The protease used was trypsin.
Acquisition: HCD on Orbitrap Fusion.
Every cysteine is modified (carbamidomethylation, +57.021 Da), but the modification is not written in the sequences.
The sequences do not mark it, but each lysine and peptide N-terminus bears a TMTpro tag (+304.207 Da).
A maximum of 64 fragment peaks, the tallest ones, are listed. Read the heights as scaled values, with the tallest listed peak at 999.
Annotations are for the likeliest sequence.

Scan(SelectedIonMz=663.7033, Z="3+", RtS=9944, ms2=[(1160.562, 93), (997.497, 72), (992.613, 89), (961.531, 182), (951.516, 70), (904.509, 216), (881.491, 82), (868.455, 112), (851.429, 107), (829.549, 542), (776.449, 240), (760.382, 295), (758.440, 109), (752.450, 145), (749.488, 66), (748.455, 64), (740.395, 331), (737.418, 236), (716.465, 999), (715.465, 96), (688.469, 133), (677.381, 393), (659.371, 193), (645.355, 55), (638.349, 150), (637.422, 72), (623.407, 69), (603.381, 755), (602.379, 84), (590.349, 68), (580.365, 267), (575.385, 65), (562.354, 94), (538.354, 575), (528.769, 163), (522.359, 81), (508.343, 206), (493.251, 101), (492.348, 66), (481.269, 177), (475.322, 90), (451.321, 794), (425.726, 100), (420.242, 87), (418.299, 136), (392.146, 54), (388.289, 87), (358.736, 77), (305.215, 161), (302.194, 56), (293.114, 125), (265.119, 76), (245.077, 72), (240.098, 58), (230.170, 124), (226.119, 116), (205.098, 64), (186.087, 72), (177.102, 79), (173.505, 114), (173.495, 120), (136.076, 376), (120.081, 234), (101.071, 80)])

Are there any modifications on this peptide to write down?
No modifications to list.

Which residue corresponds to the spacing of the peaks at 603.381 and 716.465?
The observed gap, 113.084, agrees with the residue mass of leucine or isoleucine (L/I), 113.084.

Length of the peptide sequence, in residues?
Residues: 11.

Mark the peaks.
451.321 (y1 +K), 580.365 (y2 +E), 740.395 (y3 +C), 868.455 (y4 +Q), 997.497 (y5 +E), 1160.562 (y6 +Y), 418.299 (b1 +L), 475.322 (b2 +G), 603.381 (b3 +Q), 716.465 (b4 +L), 829.549 (b5 +I), 992.613 (b6 +Y), 562.354 (y2-H2O), 851.429 (y4-NH3), 425.726 (y4-H2O++), 575.385 (a3), 688.469 (a4), 186.087 (internal GQ), 265.119 (internal YE-CO), 293.114 (internal YE), 101.071 (immonium Q), 136.076 (immonium Y), 305.215 (tag ion)

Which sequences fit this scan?
LGQLIYEQCEK (almost certain, 99%)

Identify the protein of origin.
Mixed lineage kinase domain-like protein (Mlkl, Q9D2Y4), residues 10 to 20.